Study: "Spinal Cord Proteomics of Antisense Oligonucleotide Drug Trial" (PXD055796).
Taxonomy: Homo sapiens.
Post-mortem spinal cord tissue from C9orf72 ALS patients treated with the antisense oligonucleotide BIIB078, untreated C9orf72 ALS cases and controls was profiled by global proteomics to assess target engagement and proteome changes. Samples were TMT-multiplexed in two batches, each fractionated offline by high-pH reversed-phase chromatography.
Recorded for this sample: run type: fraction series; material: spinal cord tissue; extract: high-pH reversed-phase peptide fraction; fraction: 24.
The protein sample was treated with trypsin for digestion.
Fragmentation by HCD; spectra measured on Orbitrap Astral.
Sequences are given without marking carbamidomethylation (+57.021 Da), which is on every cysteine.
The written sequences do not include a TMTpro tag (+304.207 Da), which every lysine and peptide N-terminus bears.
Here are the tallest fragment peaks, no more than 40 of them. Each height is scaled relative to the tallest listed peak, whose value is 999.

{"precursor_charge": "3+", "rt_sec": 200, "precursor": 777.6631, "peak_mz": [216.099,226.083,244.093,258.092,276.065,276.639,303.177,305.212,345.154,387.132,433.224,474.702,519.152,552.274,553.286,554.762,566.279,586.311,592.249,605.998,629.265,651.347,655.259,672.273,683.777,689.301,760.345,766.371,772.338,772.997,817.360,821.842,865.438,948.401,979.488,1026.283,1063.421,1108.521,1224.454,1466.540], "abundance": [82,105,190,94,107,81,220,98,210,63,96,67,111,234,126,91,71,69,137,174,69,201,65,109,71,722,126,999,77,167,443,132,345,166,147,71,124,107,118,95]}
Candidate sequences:
  SCVDVNECDMGAPCEQR, 99%
Modified residues: only the fixed ones; Molecular formula: C84[13C]7H148N26[15N]2O35S4; Bonds covered: 13 of 16; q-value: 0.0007; Taxon: Homo sapiens
Interpreted peaks: 303.177: y2; 592.249: y4; 689.301: y5; 345.154: y5^2; 760.345: y6; 817.360: y7; 948.401: y8; 474.702: y8^2; 1063.421: y9; 1466.540: y12; 552.274: b2; 651.347: b3; 766.371: b4; 865.438: b5; 979.488: b6; 1108.521: b7; 672.273: y5-NH3; 216.099: int(NE-CO); 226.083: int(NE-H2O); 244.093: int(NE); 258.092: int(PC); 276.065: int(CD); 387.132: int(PCE); 519.152: int(NECD); 305.212: whole tag